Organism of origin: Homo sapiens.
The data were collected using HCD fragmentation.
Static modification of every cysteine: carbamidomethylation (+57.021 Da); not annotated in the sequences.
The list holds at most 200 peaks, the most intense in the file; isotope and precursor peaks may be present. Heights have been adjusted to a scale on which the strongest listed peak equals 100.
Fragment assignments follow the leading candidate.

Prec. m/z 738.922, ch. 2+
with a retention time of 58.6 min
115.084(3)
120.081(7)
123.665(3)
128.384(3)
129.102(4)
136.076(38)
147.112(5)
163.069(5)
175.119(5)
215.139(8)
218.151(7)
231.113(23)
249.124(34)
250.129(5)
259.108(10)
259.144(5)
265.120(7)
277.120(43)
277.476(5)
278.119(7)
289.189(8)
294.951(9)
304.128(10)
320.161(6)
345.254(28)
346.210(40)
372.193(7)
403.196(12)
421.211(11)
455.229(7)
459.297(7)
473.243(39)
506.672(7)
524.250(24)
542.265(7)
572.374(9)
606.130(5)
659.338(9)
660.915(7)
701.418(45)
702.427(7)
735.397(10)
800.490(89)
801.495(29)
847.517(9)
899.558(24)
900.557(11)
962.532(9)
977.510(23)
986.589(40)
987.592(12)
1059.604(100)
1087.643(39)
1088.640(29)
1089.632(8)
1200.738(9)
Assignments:
  147.112 y1
  218.151 y2
  289.189 y3
  346.210 y4
  459.297 y5
  572.374 y6
  701.418 y7
  800.490 y8
  899.558 y9
  986.589 y10
  1087.643 y11
  1200.738 y12
  277.120 b2
  129.102 y1-H2O
  259.108 b2-H2O
  372.193 b3-H2O
  473.243 b4-H2O
  659.338 b6-H2O
  249.124 a2
  215.139 LT internal
  120.081 F immonium
  250.129 a2+i
  702.427 y7+i
  801.495 y8+i
  900.557 y9+i
  987.592 y10+i
  1088.640 y11+i
First choice: EFLTSVVELIGAAK (0.99)
Mods: none; Monoisotopic mass: 1475.8235 Da; Explained intensity: 59%; Bond coverage: 12 of 13; Residues the ladder does not order: E1-F2